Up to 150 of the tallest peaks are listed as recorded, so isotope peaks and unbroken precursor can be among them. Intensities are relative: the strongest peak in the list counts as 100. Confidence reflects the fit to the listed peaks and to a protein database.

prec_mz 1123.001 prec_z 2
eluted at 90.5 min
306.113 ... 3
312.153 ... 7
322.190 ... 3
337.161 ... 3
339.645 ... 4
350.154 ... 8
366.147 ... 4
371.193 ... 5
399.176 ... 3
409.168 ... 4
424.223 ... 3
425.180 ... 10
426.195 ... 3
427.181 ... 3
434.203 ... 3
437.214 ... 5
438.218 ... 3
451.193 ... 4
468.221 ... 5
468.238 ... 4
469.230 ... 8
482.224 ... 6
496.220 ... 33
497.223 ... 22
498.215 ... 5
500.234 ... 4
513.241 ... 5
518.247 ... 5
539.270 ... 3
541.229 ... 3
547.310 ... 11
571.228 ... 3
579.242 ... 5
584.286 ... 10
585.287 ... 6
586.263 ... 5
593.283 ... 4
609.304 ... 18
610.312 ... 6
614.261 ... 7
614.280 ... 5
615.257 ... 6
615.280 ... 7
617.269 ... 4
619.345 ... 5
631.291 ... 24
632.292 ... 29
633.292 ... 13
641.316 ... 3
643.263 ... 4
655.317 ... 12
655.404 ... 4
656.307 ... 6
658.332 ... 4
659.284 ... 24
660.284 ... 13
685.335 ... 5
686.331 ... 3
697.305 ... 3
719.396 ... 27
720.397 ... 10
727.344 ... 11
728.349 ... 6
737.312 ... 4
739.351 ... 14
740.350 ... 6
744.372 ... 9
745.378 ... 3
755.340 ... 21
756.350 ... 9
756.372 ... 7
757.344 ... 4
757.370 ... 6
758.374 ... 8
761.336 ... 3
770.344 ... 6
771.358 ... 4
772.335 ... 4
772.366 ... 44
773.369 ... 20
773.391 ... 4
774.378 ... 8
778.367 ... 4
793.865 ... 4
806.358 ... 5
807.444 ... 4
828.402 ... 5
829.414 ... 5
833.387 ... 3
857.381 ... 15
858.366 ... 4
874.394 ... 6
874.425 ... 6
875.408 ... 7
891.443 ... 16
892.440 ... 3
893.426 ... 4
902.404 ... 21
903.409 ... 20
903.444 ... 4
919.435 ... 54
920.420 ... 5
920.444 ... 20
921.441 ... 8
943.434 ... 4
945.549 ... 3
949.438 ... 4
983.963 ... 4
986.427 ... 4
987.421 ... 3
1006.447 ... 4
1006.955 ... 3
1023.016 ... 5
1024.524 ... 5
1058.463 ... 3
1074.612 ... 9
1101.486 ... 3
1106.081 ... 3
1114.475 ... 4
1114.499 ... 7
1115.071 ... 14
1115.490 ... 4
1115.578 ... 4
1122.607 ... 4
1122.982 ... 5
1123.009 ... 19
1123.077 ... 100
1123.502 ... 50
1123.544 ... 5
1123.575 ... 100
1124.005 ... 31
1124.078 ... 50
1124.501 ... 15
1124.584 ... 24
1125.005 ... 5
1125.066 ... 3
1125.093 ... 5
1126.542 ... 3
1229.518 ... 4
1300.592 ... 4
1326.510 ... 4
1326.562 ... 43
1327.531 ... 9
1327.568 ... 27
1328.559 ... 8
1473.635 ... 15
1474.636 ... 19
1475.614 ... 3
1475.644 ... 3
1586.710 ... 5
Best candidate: AYNFYLFPENESDAFDFR
Probability correct: 0.99
Modified residues: none
Elemental formula: C106H137N23O32
Monoisotopic mass: 2243.9800 Da
Share of listed intensity explained: 39%
Backbone bonds with an ion: 12 of 17
Observed mass: 2243.987 Da
Peak annotations: y2 at 322.19 | internal-FYL at 424.22 | internal-YNF at 425.18 | y3 at 437.21 | y3 13C at 438.22 | b4 at 496.22 | b4 13C at 497.22 | y4 at 584.29 | y4 13C at 585.29 | y10²⁺ at 615.26 | a5 at 631.29 | y5 at 655.32 | b5 at 659.28 | b5 13C at 660.28 | y12²⁺ at 737.31 | a6 at 744.37 | a6 13C at 745.38 | b6-NH3 at 755.34 | b6-NH3 13C at 756.35 | y6 at 770.34 | b6 at 772.37 | b6 13C at 773.37 | b6 13C2 at 774.38 | y13²⁺ at 793.87 | y7 at 857.38 | y14²⁺ at 875.41 | a7 at 891.44 | a7 13C at 892.44 | b7-NH3 at 902.40 | b7-NH3 13C at 903.41 | b7 at 919.44 | b7 13C at 920.44 | b7 13C2 at 921.44 | y8 at 986.43 | prec-NH3²⁺ at 1114.48 | y10 at 1229.52 | y11 at 1326.56 | y11 13C at 1327.57 | y12 at 1473.64 | y12 13C at 1474.64 | y12 13C2 at 1475.64 | y13 at 1586.71

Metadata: Derived from Adineta vaga. Sample conditions: material: whole animal soluble protein extract. The enzyme used for digestion was trypsin. The spectra were recorded on timsTOF Pro.